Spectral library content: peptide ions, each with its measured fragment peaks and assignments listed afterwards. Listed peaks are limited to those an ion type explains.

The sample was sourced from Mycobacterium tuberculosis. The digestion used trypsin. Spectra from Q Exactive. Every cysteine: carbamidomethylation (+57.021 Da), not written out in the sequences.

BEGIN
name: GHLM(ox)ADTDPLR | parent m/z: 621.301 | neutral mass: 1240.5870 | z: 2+
m/z, rel_int, ion
110.072, 26.4, imm(H)
112.088, 11.5, imm(R-NH3)
157.108, 13.5, y1-H2O
167.093, 27.0, a2
175.118, 61.5, y1
195.089, 100.0, b2
308.171, 40.1, b3
385.257, 98.0, y3
601.337, 14.3, y5
787.402, 15.2, y7
870.438, 19.2, y8-CH4SO
934.415, 11.5, y8
1047.515, 13.4, y9
END
Probability correct: 0.99

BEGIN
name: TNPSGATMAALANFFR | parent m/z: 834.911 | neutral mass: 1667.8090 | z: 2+
m/z, rel_int, ion
157.098, 42.5, internal PS-CO
175.118, 45.0, y1
185.091, 38.3, internal PS
216.097, 57.1, b2
313.149, 32.3, b3
654.324, 38.8, y5
838.455, 61.9, y7
909.502, 100.0, y8
1040.524, 67.9, y9
1141.560, 78.6, y10
1269.638, 80.6, y12
1356.680, 47.1, y13
1453.703, 56.1, y14
END
Probability correct: 0.99

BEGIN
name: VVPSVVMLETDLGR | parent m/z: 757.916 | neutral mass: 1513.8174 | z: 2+
m/z, rel_int, ion
171.149, 33.3, a2
175.119, 83.6, y1
296.201, 17.6, b3
345.226, 30.0, y3
355.230, 20.4, a4
383.228, 22.9, b4
561.297, 24.0, y5
690.336, 40.9, y6
803.417, 55.2, y7
934.482, 100.0, y8
1033.534, 76.2, y9
1132.589, 37.3, y10
1219.636, 25.3, y11
1316.708, 36.5, y12
END
Probability correct: 0.99

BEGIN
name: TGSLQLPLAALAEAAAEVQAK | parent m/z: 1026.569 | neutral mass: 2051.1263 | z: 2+
m/z, rel_int, ion
129.102, 8.1, y1-H2O
159.078, 7.4, b2
183.149, 8.1, internal LP-CO
201.123, 13.2, y2-NH3
211.143, 15.7, internal LP
228.098, 18.7, b3-H2O
246.108, 24.5, b3
282.182, 9.1, internal PLA
329.183, 16.1, y3-NH3
331.199, 9.8, a4
341.183, 23.4, b4-H2O
346.212, 10.7, y3
353.219, 13.3, internal PLAA
359.194, 19.9, b4
445.274, 15.4, y4
469.241, 24.2, b5-H2O
470.223, 13.5, b5-NH3
487.254, 32.0, b5
574.324, 9.4, y5
582.330, 26.6, b6-H2O
600.338, 28.7, b6
645.360, 14.2, y6
716.383, 14.8, y7
787.424, 12.3, y8
881.513, 6.6, b9
916.461, 12.7, y9
987.508, 17.6, y10
1100.585, 17.7, y11
1171.623, 22.7, y12
1452.812, 100.0, y15
1565.899, 11.8, y16
END
Probability correct: 0.99

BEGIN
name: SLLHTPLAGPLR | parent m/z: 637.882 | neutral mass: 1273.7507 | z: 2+
m/z, rel_int, ion
158.092, 13.0, y1-NH3
173.128, 30.1, a2
175.119, 65.6, y1
201.123, 34.2, b2
226.118, 15.2, internal AGP
339.204, 10.1, internal PLAG
442.274, 15.4, y4
451.266, 14.8, b4
513.315, 13.5, y5
534.301, 9.6, b5-H2O
552.312, 13.3, b5
594.369, 9.9, y11 2+
723.457, 100.0, y7
824.507, 41.3, y8
961.547, 10.6, y9
END
Probability correct: 0.99